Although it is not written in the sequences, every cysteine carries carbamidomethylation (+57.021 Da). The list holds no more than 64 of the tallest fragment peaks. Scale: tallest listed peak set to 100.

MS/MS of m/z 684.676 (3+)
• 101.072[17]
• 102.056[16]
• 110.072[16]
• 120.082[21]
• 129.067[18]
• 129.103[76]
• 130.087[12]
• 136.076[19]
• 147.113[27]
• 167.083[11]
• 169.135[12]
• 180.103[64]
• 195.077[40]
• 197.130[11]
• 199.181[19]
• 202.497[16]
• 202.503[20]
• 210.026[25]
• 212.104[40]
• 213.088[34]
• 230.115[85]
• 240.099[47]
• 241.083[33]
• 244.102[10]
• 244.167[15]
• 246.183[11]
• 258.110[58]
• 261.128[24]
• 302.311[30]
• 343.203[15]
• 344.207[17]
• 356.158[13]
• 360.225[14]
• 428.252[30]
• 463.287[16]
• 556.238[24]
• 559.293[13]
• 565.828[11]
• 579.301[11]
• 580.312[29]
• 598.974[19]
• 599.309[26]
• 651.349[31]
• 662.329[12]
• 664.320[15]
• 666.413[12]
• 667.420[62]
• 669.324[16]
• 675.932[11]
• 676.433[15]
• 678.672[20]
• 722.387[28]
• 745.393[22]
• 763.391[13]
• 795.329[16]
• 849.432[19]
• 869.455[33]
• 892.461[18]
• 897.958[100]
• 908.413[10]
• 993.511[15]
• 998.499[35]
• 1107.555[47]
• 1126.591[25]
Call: QEPGSNAEIKEFAAGYNVK
Estimated confidence: near certain, 99%
Explained intensity: 55%
Cleavages seen: 11 of 18
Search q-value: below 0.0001
Source protein: Phospholipid hydroperoxide glutathione peroxidase (GPX4, Q9N2J2)
Location: 108-126
Species: Bos taurus
Neutral mass: 2051.006 Da
Order not shown by the fragments: Q1-E2, G4-I9, G15-Y16
Peak annotations: a1 101.072; imm(E) 102.056; imm(F) 120.082; internal-AG 129.067; y1-H2O 129.103; y1-NH3 130.087; imm(Y) 136.076; y1 147.113; a2 230.115; b2-H2O 240.099; b2-NH3 241.083; y2 246.183; b2 258.110; y3-NH3 343.203; internal-PGSN 356.158; y3 360.225; internal-PGSNAE 556.238; y5 580.312; y17+++ 598.974; y17+++ M+1 599.309; y6 651.349; p-H2O+++ 678.672; y7 722.387; b8-H2O 795.329; y16++ 849.432; y8 869.455; y17++ 897.958; b9-H2O 908.413; y9 998.499; y10 1126.591

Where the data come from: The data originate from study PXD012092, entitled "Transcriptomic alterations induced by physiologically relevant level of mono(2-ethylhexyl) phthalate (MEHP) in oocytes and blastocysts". The biological source of the sample is Bos taurus. Experimental condition: material: in vitro matured oocytes (pool of 200). Cleaved with trypsin. Instrument for these spectra: Q Exactive.